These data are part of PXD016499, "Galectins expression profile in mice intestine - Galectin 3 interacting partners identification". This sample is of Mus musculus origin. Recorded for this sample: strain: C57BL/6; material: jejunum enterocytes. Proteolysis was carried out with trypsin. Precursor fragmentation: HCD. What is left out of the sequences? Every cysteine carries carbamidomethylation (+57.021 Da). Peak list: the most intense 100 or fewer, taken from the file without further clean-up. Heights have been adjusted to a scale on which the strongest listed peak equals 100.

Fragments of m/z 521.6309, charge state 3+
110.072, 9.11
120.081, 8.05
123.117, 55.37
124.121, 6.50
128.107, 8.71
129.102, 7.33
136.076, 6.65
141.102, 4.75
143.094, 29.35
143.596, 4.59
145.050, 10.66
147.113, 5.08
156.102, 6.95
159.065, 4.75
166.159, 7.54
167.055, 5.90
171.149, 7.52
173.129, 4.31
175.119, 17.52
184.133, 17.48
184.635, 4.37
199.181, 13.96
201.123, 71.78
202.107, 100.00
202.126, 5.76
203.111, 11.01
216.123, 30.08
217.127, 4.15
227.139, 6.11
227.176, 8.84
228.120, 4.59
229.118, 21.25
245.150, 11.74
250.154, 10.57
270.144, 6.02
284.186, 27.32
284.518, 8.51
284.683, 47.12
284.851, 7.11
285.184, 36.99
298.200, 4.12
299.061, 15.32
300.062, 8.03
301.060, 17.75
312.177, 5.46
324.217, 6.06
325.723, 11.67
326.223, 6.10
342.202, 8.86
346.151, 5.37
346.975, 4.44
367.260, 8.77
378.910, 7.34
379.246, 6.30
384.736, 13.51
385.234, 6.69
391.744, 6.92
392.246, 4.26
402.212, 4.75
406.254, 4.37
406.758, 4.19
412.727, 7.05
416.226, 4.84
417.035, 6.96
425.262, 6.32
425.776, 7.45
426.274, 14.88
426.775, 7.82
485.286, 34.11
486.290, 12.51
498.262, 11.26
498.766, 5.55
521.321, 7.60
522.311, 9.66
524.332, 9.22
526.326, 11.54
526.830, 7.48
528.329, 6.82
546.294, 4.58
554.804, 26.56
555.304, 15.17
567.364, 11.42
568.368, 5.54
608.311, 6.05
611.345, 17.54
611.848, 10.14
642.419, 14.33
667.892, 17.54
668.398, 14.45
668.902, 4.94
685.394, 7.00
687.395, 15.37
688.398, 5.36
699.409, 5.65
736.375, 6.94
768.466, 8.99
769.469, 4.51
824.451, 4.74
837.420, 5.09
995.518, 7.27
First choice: DILLLGNHYVIHR, 99%
Calculated monoisotopic mass: 1561.8729 Da
Error: -1.3 ppm
Explained intensity: 27%
Backbone bonds with an ion: 10 of 12
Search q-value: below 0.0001
From protein: Hepatocyte nuclear factor 4-gamma (Hnf4g, Q9WUU6)
Position in protein: 193-205
Stretches of unproven order: D1-I2, G6-N7
Labelled peaks: y(1) = 175.119 | y(2) = 312.177 | y(3) = 425.262 | y(4) = 524.332 | y(5) = 687.395 | y(6) = 824.451 | y(6)^2+ = 412.727 | y(8) = 995.518 | y(8)^2+ = 498.262 | y(9)^2+ = 554.804 | y(10)^2+ = 611.345 | y(11)^2+ = 667.892 | b(2) = 229.118 | b(3) = 342.202 | y(9)-17^2+ = 546.294 | a(2) = 201.123 | imm(H) = 110.072 | imm(Y) = 136.076 | a(2) 13C = 202.126 | y(8)^2+ 13C = 498.766 | y(9)^2+ 13C = 555.304 | y(10)^2+ 13C = 611.848 | y(11)^2+ 13C = 668.398 | y(11)^2+ 13C2 = 668.902 | y(5) 13C = 688.398